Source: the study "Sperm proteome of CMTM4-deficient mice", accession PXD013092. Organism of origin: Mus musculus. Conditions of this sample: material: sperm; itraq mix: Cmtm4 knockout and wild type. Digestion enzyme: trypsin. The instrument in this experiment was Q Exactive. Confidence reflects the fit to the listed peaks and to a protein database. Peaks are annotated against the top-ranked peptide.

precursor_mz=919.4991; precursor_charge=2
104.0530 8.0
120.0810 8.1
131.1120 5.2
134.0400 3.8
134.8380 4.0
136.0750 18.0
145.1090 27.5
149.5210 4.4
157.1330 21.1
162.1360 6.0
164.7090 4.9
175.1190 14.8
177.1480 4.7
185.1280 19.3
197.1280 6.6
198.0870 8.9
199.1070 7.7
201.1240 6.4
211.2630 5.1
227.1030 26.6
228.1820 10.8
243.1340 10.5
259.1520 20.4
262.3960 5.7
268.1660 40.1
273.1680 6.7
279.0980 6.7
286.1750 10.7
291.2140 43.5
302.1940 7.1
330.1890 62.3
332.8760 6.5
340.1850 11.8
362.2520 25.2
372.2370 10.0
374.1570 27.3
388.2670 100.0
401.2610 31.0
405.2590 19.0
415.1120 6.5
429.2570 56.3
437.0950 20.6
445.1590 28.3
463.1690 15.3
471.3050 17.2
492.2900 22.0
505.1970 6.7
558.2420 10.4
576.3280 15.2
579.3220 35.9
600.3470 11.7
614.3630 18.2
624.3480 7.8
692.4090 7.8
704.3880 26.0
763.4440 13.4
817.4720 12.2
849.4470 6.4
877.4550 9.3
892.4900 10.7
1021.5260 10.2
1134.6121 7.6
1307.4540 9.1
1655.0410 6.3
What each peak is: {"291.2140": "y1", "405.2590": "y2", "492.2900": "y3", "579.3220": "y4", "692.4090": "y5", "763.4440": "y6", "892.4900": "y7", "1021.5260": "y8", "1134.6121": "y9", "259.1520": "b1", "330.1890": "b2", "429.2570": "b3", "576.3280": "b4", "704.3880": "b5", "817.4720": "b6", "302.1940": "a2", "401.2610": "a3", "120.0810": "imm F", "145.1090": "intact tag"}
Best hit: (+144.10)-NAVFQLEEALSSNK(+144.10) (99%)
Mass error: +0.6 ppm; Bonds covered: 13 of 13